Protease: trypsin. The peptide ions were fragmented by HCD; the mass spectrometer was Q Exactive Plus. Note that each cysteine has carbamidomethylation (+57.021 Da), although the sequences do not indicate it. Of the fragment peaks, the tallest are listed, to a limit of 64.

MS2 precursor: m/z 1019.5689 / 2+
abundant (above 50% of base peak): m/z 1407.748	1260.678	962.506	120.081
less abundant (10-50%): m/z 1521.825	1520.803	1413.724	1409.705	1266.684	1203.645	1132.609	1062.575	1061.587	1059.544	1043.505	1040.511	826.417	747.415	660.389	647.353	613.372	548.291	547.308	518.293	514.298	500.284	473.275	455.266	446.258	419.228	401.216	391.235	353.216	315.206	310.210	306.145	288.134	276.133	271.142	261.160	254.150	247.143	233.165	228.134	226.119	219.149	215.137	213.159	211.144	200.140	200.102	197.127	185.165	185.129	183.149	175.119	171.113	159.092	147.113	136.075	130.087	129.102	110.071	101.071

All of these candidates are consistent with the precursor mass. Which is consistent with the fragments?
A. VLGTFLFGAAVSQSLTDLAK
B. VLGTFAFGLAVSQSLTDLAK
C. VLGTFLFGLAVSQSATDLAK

VLGTFLFGAAVSQSLTDLAK, labeled A. b and y ions that find a matching peak: 14 for A, 11 for B and 9 for C.

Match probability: 0.99
Matched peaks: 147.113 [y1], 446.258 [y4], 547.308 [y5], 660.389 [y6], 747.415 [y7], 962.506 [y9], 1061.587 [y10], 1132.609 [y11], 1203.645 [y12], 1260.678 [y13], 1407.748 [y14], 1520.803 [y15], 213.159 [b2], 518.293 [b5], 129.102 [y1-H2O], 130.087 [y1-NH3], 200.140 [y2-H2O], 353.216 [b4-H2O], 500.284 [b5-H2O], 613.372 [b6-H2O], 185.165 [a2], 171.113 [int LG], 185.129 [int LA], 197.127 [int LT-H2O], 200.102 [int GAA], 215.137 [int LT], 233.165 [int FL-CO], 261.160 [int FL], 276.133 [int FGA], 288.134 [int GTF-H2O], 306.145 [int GTF], 419.228 [int LGTF], 101.071 [imm Q], 120.081 [imm F]